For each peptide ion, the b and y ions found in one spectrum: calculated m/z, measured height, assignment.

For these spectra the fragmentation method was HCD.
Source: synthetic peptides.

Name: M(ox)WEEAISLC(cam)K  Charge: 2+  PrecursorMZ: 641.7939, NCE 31
147.113 : 0.140 = y1
307.143 : 0.650 = y2
334.122 : 0.540 = b2
420.228 : 0.230 = y3
463.165 : 0.350 = b3
507.260 : 0.760 = y4
592.207 : 0.090 = b4
620.344 : 0.320 = y5
663.244 : 0.140 = b5
691.381 : 0.440 = y6
776.328 : 0.030 = b6
820.423 : 0.700 = y7
863.360 : 0.020 = b7
949.466 : 1.000 = y8
976.444 : 0.010 = b8
1135.545 : 0.230 = y9

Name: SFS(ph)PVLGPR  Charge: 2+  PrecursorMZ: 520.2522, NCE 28
175.119 : 0.020 = y1
235.108 : 0.380 = b2
272.172 : 0.040 = y2
319.703 : 0.230 = y6++
329.193 : 0.470 = y3
402.106 : 0.210 = b3
403.202 : 0.020 = y7++
442.277 : 0.590 = y4
476.736 : 0.030 = y8++
541.346 : 0.170 = y5
598.227 : 0.050 = b5
638.398 : 1.000 = y6
805.397 : 0.390 = y7

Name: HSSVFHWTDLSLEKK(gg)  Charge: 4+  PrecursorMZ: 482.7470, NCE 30
225.098 : 0.090 = b2
261.156 : 0.070 = y1
348.167 : 0.120 = b6++
389.251 : 0.070 = y2
411.199 : 0.050 = b4
433.204 : 0.020 = b11+++
441.206 : 0.100 = b7++
491.730 : 0.090 = b8++
518.293 : 0.090 = y3
549.244 : 1.000 = b9++
558.267 : 0.170 = b5
605.786 : 0.250 = b10++
649.302 : 0.210 = b11++
695.326 : 0.130 = b6
718.409 : 0.060 = y5
770.365 : 0.040 = b13++